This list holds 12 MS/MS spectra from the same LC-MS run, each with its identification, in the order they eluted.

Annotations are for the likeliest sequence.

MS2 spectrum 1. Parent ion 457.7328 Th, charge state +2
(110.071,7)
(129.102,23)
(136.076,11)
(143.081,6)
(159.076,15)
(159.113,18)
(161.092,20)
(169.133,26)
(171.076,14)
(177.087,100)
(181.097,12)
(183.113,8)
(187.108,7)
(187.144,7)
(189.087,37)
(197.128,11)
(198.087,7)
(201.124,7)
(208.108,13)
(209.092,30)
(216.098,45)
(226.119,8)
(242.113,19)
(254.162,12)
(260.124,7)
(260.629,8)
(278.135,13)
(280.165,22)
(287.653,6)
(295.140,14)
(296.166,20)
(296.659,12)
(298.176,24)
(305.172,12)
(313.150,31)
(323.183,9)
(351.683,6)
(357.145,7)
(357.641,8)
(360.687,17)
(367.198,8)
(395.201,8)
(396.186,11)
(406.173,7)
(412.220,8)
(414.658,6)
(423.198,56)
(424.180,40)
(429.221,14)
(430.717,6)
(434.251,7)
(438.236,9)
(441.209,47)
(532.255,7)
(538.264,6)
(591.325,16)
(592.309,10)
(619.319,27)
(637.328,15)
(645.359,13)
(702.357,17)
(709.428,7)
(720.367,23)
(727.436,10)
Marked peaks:
m/z 177.087: y2
m/z 278.135: y3
m/z 226.119: b2
m/z 313.150: b3
m/z 441.209: b4
m/z 538.264: b5
m/z 637.328: b6
m/z 159.076: y2-18
m/z 260.124: y3-18
m/z 208.108: b2-18
m/z 209.092: b2-17
m/z 295.140: b3-18
m/z 423.198: b4-18
m/z 424.180: b4-17
m/z 619.319: b6-18
m/z 720.367: b7-18
m/z 161.092: internal TS-28
m/z 169.133: internal PV-28
m/z 171.076: internal TS-18
m/z 183.113: internal VT-18
m/z 189.087: internal TS
m/z 197.128: internal PV
m/z 198.087: internal SQ-18
m/z 201.124: internal VT
m/z 216.098: internal SQ
m/z 280.165: internal PVT-18
m/z 298.176: internal PVT
m/z 412.220: internal SQPV
Likeliest peptide: QPSQPVTSA
Chance of being right: 99%

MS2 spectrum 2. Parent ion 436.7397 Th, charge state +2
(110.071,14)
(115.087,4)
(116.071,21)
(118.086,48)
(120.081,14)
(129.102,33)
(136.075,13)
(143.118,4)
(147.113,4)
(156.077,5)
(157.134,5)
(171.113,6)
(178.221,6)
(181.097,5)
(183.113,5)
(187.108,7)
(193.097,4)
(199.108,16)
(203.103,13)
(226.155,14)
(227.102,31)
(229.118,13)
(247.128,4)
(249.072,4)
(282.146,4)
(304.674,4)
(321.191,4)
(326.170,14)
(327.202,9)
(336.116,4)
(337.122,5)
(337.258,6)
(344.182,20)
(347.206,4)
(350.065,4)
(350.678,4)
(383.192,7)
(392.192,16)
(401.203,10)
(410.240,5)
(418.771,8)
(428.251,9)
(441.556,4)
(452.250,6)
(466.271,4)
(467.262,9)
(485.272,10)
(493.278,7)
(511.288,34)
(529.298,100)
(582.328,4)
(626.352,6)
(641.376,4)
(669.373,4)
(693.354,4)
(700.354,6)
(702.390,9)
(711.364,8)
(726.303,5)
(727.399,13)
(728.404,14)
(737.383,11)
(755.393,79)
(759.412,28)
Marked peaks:
m/z 118.086: y1
m/z 247.128: y2
m/z 344.182: y3
m/z 226.155: b2
m/z 327.202: b3
m/z 428.251: b4
m/z 529.298: b5
m/z 626.352: b6
m/z 755.393: b7
m/z 229.118: y2-18
m/z 326.170: y3-18
m/z 410.240: b4-18
m/z 511.288: b5-18
m/z 304.674: b6-18(2+)
m/z 737.383: b7-18
m/z 727.399: a7
m/z 171.113: internal PT-28
m/z 181.097: internal PT-18
m/z 199.108: internal PT
m/z 203.103: internal TT
m/z 227.102: internal PE
m/z 401.203: internal PTTT
Likeliest peptide: KPTTTPEV
Chance of being right: 99%

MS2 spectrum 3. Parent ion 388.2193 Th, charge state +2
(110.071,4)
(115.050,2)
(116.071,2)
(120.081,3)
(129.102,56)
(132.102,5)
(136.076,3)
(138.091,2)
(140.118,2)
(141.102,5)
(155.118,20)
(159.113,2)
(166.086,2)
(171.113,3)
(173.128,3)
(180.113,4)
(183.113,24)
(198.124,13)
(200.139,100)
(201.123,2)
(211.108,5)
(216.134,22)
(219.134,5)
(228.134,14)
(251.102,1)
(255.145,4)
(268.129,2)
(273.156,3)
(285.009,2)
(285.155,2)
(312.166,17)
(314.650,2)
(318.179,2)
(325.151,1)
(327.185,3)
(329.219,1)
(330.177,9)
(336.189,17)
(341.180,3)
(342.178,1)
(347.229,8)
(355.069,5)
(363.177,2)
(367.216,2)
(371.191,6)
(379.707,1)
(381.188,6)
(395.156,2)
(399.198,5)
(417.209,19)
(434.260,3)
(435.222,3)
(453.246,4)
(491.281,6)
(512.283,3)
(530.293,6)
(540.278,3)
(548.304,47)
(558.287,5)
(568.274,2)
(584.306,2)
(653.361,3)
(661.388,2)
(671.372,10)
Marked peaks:
m/z 132.102: y1
m/z 219.134: y2
m/z 347.229: y3
m/z 434.260: y4
m/z 491.281: y5
m/z 548.304: y6
m/z 661.388: y7
m/z 228.134: b2
m/z 285.155: b3
m/z 342.178: b4
m/z 201.123: y2-18
m/z 329.219: y3-18
m/z 530.293: y6-18
m/z 211.108: b2-17
m/z 268.129: b3-17
m/z 325.151: b4-17
m/z 540.278: b6-17
m/z 200.139: a2
m/z 379.707: p-17(2+)
m/z 115.050: internal GG
m/z 171.113: internal LG
m/z 198.124: internal SK-18
m/z 216.134: internal SK
m/z 255.145: internal GSK-18
m/z 273.156: internal GSK
m/z 330.177: internal GGSK
Likeliest peptide: NLGGSKSI
Chance of being right: 99%

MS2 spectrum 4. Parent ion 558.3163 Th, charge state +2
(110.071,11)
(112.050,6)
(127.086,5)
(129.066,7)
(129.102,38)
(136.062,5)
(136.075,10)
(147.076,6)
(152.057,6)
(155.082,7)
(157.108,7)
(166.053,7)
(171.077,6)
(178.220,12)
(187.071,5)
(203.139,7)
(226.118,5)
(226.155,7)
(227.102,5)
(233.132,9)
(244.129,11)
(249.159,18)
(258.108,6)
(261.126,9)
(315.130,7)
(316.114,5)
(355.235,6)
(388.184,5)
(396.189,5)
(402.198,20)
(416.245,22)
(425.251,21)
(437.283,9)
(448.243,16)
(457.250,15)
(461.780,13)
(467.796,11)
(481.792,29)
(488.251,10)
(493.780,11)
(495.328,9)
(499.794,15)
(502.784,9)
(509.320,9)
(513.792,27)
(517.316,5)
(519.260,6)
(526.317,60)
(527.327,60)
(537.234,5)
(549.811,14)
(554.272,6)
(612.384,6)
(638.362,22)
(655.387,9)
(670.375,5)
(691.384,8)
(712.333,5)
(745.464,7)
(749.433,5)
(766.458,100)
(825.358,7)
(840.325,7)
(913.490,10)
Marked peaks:
m/z 203.139: y2
m/z 509.320: b5
m/z 638.362: b6
m/z 766.458: b7
m/z 913.490: b8
m/z 457.250: b8(2+)
m/z 513.792: b9(2+)
m/z 749.433: b7-17
m/z 448.243: b8-18(2+)
m/z 526.317: p-64(2+)
Likeliest peptide: RPAALEKM(+15.99)IA
Chance of being right: 99%

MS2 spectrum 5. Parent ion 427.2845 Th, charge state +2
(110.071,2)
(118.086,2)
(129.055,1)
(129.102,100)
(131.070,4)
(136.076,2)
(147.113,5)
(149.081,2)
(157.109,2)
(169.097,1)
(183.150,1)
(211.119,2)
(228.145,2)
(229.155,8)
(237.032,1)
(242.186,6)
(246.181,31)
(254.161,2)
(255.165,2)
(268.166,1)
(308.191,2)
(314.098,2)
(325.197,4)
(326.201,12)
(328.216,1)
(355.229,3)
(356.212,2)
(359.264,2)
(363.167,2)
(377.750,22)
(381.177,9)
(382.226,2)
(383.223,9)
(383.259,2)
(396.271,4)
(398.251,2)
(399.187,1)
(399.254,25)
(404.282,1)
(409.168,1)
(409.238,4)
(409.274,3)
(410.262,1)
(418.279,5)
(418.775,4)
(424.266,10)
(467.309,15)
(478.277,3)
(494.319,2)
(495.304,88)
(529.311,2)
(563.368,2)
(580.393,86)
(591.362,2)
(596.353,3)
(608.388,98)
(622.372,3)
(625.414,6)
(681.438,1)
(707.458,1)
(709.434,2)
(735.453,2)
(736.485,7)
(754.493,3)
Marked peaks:
m/z 118.086: y1
m/z 246.181: y2
m/z 359.264: y3
m/z 228.145: b2
m/z 325.197: b3
m/z 424.266: b4
m/z 495.304: b5
m/z 608.388: b6
m/z 736.485: b7
m/z 229.155: y2-17
m/z 211.119: b2-17
m/z 478.277: b5-17
m/z 591.362: b6-17
m/z 396.271: a4
m/z 467.309: a5
m/z 580.393: a6
m/z 418.279: p-18(2+)
m/z 418.775: p-17(2+)
m/z 169.097: internal AP
m/z 242.186: internal IK
m/z 268.166: internal APV
Likeliest peptide: RAPVAIKV
Chance of being right: 99%

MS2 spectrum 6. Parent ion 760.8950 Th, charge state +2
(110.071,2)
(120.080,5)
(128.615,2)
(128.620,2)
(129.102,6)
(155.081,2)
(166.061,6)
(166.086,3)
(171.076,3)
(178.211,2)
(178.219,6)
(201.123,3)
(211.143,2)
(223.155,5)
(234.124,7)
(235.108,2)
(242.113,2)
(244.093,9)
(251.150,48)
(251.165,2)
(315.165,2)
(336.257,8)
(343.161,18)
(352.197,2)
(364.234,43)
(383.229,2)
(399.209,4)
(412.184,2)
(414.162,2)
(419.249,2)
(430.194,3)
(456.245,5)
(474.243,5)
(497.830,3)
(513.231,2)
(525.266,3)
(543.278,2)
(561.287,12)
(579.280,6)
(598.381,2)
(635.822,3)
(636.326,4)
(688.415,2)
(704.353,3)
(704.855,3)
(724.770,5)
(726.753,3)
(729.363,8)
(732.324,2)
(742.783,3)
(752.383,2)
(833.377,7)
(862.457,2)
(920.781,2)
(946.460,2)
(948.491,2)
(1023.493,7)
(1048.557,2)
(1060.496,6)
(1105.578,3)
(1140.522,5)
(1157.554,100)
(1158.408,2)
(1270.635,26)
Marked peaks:
m/z 474.243: y4
m/z 732.324: y6
m/z 833.377: y7
m/z 946.460: y8
m/z 1060.496: y9
m/z 1157.554: y10
m/z 579.280: y10(2+)
m/z 1270.635: y11
m/z 635.822: y11(2+)
m/z 704.353: y12(2+)
m/z 251.150: b2
m/z 364.234: b3
m/z 688.415: b6
m/z 1140.522: y10-17
m/z 223.155: a2
m/z 752.383: p-17(2+)
m/z 211.143: internal LP
m/z 399.209: internal QRN
m/z 110.071: immonium H
m/z 636.326: y11(2+) iso1
m/z 704.855: y12(2+) iso1
Likeliest peptide: LHLPNLTEEQRNG
Chance of being right: 99%

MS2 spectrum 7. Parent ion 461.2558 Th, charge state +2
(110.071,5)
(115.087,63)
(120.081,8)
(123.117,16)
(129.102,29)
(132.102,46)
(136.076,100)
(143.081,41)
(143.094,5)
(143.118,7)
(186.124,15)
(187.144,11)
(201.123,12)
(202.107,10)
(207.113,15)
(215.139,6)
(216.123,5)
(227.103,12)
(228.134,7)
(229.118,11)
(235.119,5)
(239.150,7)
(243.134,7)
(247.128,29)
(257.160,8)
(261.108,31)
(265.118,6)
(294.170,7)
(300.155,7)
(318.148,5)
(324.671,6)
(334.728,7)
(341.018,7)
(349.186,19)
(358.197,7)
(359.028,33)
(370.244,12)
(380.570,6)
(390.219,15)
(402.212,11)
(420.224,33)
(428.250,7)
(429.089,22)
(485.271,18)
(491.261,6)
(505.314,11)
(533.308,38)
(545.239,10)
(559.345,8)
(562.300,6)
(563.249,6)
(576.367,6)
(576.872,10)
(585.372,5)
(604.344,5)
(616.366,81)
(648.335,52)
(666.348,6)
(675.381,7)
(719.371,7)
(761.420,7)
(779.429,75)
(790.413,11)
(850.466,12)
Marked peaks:
m/z 132.102: y1
m/z 247.128: y2
m/z 559.345: y5
m/z 616.366: y6
m/z 779.429: y7
m/z 390.219: y7(2+)
m/z 850.466: y8
m/z 143.081: b2
m/z 491.261: b5
m/z 562.300: b6
m/z 675.381: b7
m/z 790.413: b8
m/z 229.118: y2-18
m/z 761.420: y7-18
m/z 115.087: a2
m/z 186.124: internal GK
m/z 257.160: internal GKA
m/z 300.155: internal ALD
m/z 349.186: internal YGK
m/z 370.244: internal GKAL
m/z 420.224: internal AYGK
m/z 428.250: internal KALD
m/z 136.076: immonium Y
Likeliest peptide: AAYGKALDL
Chance of being right: 99%

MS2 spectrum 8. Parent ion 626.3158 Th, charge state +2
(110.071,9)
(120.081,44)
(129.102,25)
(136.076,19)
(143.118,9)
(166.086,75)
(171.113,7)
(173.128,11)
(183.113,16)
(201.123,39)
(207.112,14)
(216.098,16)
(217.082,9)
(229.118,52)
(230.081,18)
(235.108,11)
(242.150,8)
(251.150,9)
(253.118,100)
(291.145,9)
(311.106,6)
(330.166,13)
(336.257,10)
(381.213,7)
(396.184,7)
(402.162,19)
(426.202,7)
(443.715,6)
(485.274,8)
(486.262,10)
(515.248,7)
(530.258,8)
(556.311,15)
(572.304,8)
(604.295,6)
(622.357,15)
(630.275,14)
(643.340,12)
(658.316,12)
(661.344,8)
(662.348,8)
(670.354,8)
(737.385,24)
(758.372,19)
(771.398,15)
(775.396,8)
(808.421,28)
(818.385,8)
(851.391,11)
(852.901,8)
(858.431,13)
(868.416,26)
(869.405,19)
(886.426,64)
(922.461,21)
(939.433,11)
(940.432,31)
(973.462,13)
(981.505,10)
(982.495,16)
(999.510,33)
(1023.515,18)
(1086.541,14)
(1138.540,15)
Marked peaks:
m/z 166.086: y1
m/z 253.118: y2
m/z 622.357: y5
m/z 737.385: y6
m/z 808.421: y7
m/z 922.461: y8
m/z 1023.515: y9
m/z 1138.540: y10
m/z 229.118: b2
m/z 330.166: b3
m/z 515.248: b5
m/z 630.275: b6
m/z 758.372: b7
m/z 886.426: b8
m/z 443.715: b8(2+)
m/z 999.510: b9
m/z 1086.541: b10
m/z 235.108: y2-18
m/z 426.202: b4-18
m/z 868.416: b8-18
m/z 869.405: b8-17
m/z 981.505: b9-18
m/z 982.495: b9-17
m/z 201.123: a2
m/z 858.431: a8
m/z 216.098: internal TN
m/z 217.082: internal DT
m/z 242.150: internal QL
m/z 402.162: internal DTNA
m/z 485.274: internal DKQL
m/z 120.081: immonium F
Likeliest peptide: LDTNADKQLSF
Chance of being right: 99%

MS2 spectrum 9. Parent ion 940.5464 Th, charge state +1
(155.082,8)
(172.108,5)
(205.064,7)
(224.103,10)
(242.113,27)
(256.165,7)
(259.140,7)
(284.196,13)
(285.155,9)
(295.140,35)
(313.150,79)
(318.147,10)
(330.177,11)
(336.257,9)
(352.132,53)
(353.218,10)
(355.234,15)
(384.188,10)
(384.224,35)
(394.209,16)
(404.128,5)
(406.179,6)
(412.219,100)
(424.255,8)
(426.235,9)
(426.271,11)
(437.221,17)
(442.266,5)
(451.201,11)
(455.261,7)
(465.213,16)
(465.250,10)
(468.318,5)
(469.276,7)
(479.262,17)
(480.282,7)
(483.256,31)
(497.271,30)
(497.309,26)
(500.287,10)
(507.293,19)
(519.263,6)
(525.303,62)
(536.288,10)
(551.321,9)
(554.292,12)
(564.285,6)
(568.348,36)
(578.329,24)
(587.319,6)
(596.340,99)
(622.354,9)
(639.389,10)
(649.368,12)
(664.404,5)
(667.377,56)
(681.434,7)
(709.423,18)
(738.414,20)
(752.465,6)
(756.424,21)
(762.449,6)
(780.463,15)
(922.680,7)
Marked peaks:
m/z 756.424: y9
m/z 426.235: b5
m/z 497.271: b6
m/z 596.340: b7
m/z 709.423: b8
m/z 780.463: b9
m/z 738.414: y9-18
m/z 479.262: b6-18
m/z 578.329: b7-18
m/z 762.449: b9-18
m/z 469.276: a6
m/z 568.348: a7
m/z 752.465: a9
m/z 224.103: internal PGS-18
m/z 242.113: internal PGS
m/z 256.165: internal LAA
m/z 284.196: internal AVL
m/z 313.150: internal PGSA
m/z 355.234: internal AVLA
m/z 412.219: internal PGSAV
m/z 525.303: internal PGSAVL
Likeliest peptide: ALPGSAVLAAA
Chance of being right: 99%

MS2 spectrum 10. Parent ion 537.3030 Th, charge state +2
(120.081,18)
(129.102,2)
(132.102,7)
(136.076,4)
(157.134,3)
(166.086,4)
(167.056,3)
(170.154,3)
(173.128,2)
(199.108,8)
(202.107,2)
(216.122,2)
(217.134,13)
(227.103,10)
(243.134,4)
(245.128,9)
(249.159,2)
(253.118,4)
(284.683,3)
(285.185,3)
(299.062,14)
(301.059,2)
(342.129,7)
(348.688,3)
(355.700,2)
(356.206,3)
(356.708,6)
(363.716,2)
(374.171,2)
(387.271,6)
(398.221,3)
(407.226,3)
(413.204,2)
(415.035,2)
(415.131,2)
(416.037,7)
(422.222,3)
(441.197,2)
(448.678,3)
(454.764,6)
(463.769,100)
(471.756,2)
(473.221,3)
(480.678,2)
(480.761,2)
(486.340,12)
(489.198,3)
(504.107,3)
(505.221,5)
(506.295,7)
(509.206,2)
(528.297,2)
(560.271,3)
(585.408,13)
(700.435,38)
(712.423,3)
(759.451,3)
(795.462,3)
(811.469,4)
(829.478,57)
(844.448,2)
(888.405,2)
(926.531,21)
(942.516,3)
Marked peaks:
m/z 132.102: y1
m/z 387.271: y3
m/z 486.340: y4
m/z 585.408: y5
m/z 700.435: y6
m/z 829.478: y7
m/z 926.531: y8
m/z 463.769: y8(2+)
m/z 245.128: b2
m/z 374.171: b3
m/z 489.198: b4
m/z 422.222: b7(2+)
m/z 471.756: b8(2+)
m/z 811.469: y7-18
m/z 454.764: y8-18(2+)
m/z 217.134: a2
m/z 528.297: p-18(2+)
m/z 199.108: internal PE-28
m/z 227.103: internal PE
m/z 342.129: internal PED
m/z 441.197: internal PEDV
m/z 120.081: immonium F
Likeliest peptide: FPEDVVRVI
Chance of being right: 99%

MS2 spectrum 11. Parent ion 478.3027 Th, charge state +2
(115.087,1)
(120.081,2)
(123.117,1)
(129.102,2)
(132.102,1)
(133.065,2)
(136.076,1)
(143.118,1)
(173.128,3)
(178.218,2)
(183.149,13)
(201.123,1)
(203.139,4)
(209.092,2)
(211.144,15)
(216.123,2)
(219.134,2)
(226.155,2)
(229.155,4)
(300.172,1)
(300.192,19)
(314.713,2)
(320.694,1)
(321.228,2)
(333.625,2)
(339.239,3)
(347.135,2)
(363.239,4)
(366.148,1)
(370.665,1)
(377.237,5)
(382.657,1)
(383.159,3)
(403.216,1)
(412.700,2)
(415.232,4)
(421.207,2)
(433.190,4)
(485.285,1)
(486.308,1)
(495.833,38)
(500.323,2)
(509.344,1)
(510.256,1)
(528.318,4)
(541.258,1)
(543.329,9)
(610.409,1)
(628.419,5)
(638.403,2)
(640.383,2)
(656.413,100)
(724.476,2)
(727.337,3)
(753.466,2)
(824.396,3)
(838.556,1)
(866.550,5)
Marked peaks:
m/z 203.139: y2
m/z 300.192: y3
m/z 226.155: b2
m/z 339.239: b3
m/z 486.308: b4
m/z 543.329: b5
m/z 656.413: b6
m/z 753.466: b7
m/z 377.237: b7(2+)
m/z 866.550: b8
m/z 321.228: b3-18
m/z 638.403: b6-18
m/z 628.419: a6
m/z 838.556: a8
m/z 183.149: internal PI-28
m/z 211.144: internal PI
m/z 415.232: internal PIFG
m/z 528.318: internal PIFGI
m/z 120.081: immonium F
Likeliest peptide: KPIFGIPLA
Chance of being right: 99%

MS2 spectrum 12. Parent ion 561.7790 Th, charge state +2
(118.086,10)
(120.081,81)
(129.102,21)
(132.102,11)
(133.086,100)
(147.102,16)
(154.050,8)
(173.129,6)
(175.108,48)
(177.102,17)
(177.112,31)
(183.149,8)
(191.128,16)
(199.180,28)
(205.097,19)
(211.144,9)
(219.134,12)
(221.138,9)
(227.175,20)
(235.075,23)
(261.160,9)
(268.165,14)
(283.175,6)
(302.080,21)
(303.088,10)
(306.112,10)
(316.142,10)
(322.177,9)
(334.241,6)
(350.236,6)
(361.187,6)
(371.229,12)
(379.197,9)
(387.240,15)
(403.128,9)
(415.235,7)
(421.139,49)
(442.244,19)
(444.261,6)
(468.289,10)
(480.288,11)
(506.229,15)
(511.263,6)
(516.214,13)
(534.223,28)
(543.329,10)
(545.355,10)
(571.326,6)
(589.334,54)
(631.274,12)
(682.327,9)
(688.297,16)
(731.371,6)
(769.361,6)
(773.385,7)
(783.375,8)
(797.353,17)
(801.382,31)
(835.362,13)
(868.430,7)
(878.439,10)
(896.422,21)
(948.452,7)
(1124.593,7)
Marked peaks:
m/z 118.086: y1
m/z 175.108: y2
m/z 322.177: y3
m/z 379.197: y4
m/z 589.334: y6
m/z 235.075: b2
m/z 306.112: b3
m/z 421.139: b4
m/z 534.223: b5
m/z 631.274: b6
m/z 801.382: b8
m/z 948.452: b9
m/z 361.187: y4-18
m/z 403.128: b4-18
m/z 516.214: b5-18
m/z 783.375: b8-18
m/z 506.229: a5
m/z 773.385: a8
m/z 268.165: internal PLG
m/z 415.235: internal PLGF
m/z 120.081: immonium F
Likeliest peptide: SM(+15.99)ADIPLGFGV
Chance of being right: 99%

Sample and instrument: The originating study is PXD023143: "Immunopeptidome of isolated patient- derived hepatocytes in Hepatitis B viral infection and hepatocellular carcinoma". In terms of species, the sample is from Homo sapiens. Sample details: extract: HLA-I bound peptides (immunoprecipitation). Was there a digestion step? No, the peptides were measured without protease treatment. The fragmentation method was HCD, and the measurements were made on Orbitrap Fusion Lumos.